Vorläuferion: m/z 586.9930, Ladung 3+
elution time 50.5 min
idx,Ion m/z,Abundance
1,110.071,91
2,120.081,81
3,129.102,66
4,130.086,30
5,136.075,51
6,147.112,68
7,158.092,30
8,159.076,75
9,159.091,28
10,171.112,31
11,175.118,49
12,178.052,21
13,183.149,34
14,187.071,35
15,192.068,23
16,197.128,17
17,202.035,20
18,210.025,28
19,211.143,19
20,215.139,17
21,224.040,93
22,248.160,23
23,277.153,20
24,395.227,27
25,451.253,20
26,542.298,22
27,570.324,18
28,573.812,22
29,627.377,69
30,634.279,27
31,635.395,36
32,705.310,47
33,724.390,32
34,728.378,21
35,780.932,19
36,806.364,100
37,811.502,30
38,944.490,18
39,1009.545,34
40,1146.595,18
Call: TPLTSLHGYLETLSVK
Est. probability: 90%
Modified residues: none | Molecular formula: C80H131N19O25 | Theoretical neutral mass: 1757.9564 Da | Mass error: +0.5 ppm | Explained intensity: 35% | Backbone bonds with an ion: 6 of 15 | Precursor neutral mass: 1757.957 Da | Stretches of unproven order: T1-P2, T4-L6, G8-L10, E11-V15
Peaks accounted for:
110.07: imm. H
129.10: y1-H2O
130.09: y1-NH3
136.08: imm. Y
147.11: y1
171.11: a2
215.14: y4-NH3 2+
395.23: b4-H2O
542.30: b10 2+
573.81: y10 2+
724.39: y13 2+
780.93: y14 2+
1009.55: y9
1146.60: y10

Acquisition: The protease used was trypsin. Acquisition instrument: Q Exactive HF.